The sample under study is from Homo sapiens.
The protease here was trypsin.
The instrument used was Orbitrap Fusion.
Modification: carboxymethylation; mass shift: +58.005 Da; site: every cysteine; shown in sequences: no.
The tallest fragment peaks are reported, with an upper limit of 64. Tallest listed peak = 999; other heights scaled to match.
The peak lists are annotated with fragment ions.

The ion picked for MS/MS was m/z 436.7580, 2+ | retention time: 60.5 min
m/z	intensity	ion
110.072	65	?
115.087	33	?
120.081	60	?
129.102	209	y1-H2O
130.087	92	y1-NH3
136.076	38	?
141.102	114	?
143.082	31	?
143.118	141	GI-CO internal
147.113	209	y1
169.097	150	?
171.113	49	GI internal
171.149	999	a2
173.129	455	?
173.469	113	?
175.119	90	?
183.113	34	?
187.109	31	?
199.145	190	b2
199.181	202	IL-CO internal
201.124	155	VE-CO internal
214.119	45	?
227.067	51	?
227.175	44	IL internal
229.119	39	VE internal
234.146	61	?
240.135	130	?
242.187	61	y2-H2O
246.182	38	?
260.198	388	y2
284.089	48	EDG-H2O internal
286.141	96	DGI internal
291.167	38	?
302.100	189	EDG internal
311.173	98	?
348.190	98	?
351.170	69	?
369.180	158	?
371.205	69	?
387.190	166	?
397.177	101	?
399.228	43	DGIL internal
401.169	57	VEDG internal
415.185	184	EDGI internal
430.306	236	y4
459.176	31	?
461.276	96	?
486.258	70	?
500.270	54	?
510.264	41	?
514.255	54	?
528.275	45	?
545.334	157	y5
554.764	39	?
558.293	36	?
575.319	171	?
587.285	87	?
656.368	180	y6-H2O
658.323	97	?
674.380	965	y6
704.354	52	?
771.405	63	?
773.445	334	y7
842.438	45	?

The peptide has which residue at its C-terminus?
It is lysine (K).

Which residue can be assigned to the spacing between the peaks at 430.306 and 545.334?
Delta = 115.028; match: aspartate (D) (residue mass 115.027).

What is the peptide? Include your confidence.
VVEDGILK
Est. probability: 99%

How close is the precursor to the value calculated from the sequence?
Taking 436.7580 as the calculated m/z, the error equals 0.0 ppm.

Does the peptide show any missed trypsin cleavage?
The peptide contains none.